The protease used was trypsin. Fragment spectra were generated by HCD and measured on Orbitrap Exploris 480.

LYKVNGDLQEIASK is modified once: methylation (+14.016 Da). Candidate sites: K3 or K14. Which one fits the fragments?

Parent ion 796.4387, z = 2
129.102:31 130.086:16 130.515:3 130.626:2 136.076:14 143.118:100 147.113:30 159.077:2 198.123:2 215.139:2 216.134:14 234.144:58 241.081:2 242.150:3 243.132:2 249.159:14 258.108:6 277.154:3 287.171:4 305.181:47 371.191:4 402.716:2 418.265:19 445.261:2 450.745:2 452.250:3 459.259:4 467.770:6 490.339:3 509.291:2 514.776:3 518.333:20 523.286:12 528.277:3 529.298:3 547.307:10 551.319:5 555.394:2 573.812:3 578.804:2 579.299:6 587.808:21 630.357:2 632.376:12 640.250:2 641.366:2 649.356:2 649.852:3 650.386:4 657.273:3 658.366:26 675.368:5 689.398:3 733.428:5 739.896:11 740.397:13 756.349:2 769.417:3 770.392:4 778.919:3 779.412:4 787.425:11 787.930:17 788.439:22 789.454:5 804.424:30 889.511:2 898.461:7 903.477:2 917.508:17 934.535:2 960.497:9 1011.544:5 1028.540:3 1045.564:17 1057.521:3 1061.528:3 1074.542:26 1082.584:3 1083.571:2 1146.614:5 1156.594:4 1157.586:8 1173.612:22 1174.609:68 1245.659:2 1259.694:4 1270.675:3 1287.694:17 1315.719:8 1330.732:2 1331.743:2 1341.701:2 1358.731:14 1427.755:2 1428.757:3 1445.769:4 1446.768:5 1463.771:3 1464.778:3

The site of modification is K3; the peptide is LYK[Methyl]VNGDLQEIASK. The site that agrees with y2 at 234.144, y3 at 305.181 and b10 at 1174.609 is K3 and not K14.

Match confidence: very likely
Marked peaks:
y1-H2O: 129.102
y1-NH3: 130.086
Imm-Y: 136.076
y1: 147.113
int AS: 159.077
int EI-CO: 215.139
y2-H2O: 216.134
y2: 234.144
int LQ: 242.150
int EI: 243.132
a2: 249.159
int QE: 258.108
b2: 277.154
y3-H2O: 287.171
y3: 305.181
int LQE: 371.191
b7^2: 402.716
y4: 418.265
b8-NH3^2: 450.745
b8^2: 459.259
a4: 490.339
b9-NH3^2: 514.776
b4: 518.333
b9^2: 523.286
y5-H2O: 529.298
y5: 547.307
b10-H2O^2: 578.804
b10-NH3^2: 579.299
b10^2: 587.808
b5: 632.376
y12-H2O^2: 649.356
y12-NH3^2: 649.852
y12^2: 658.366
y6: 675.368
b6: 689.398
y13^2: 739.896
y13^2 iso1: 740.397
parent-H2O^2: 787.425
parent-NH3^2: 787.930
parent-NH3^2 iso1: 788.439
b7: 804.424
a8: 889.511
y8: 903.477
b8: 917.508
y9: 960.497
b9-NH3: 1028.540
b9: 1045.564
y10-NH3: 1057.521
y10: 1074.542
a10: 1146.614
b10-H2O: 1156.594
b10-NH3: 1157.586
y11: 1173.612
b10: 1174.609
a11: 1259.694
b11-NH3: 1270.675
b11: 1287.694
y12: 1315.719
a12: 1330.732
a12 iso1: 1331.743
b12-NH3: 1341.701
b12: 1358.731
b13-H2O: 1427.755
b13-H2O iso1: 1428.757
b13: 1445.769
b13 iso1: 1446.768